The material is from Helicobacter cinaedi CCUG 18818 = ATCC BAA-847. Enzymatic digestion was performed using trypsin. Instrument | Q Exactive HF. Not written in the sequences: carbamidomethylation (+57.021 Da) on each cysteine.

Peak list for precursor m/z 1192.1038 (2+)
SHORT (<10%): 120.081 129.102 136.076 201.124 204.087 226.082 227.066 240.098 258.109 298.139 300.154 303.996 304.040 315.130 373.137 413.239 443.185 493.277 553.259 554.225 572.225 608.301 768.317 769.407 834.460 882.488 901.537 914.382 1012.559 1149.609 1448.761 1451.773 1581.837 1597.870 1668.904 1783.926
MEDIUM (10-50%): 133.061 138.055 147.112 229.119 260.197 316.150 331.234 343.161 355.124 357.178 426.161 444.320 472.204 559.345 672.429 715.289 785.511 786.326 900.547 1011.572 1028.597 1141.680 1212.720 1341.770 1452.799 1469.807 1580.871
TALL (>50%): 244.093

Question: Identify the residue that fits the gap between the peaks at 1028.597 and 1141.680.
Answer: The observed gap, 113.083, agrees with the residue mass of leucine or isoleucine (L/I), 113.084.

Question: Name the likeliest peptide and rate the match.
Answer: DQVEQDAQQEAIQDLLDLALK [confident, 99%]

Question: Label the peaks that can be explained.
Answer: b2 = 244.093 | b3 = 343.161 | b4 = 472.204 | y12 = 1341.770 | y3 = 331.234 | y11 = 1212.720 | y5 = 559.345 | y9 = 1028.597 | y10 = 1141.680 | internal-EQD-H2O = 355.124 | y4 = 444.320 | internal-VE = 229.119 | y13 = 1469.807 | y8 = 900.547 | y6 = 672.429 | y9-NH3 = 1011.572 | y1 = 147.112 | y7 = 785.511 | internal-QVE = 357.178 | y2 = 260.197 | y13-NH3 = 1452.799 | b7 = 786.326 | b6 = 715.289 | internal-EQ-H2O = 240.098 | y15 = 1668.904 | b2-NH3 = 227.066 | y1-H2O = 129.102 | internal-DLA = 300.154 | b2-H2O = 226.082 | b7-H2O = 768.317 | internal-QDA = 315.130 | internal-EQD = 373.137 | internal-VE-CO = 201.124 | b8 = 914.382 | internal-EQ = 258.109 | internal-LDLA = 413.239 | y14 = 1597.870 | internal-QDAQ = 443.185

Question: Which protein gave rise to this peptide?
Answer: Trigger factor (tig, A0AAI8ML35), residues 60 to 80.

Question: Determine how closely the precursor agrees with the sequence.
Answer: The m/z should be 1192.1030 in theory, so the error is +0.7 ppm.

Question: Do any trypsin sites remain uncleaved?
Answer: Missed sites: 0.

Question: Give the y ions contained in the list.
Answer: y1, y2, y3, y4, y5, y6, y7, y8, y9, y10, y11, y12, y13, y14 and y15.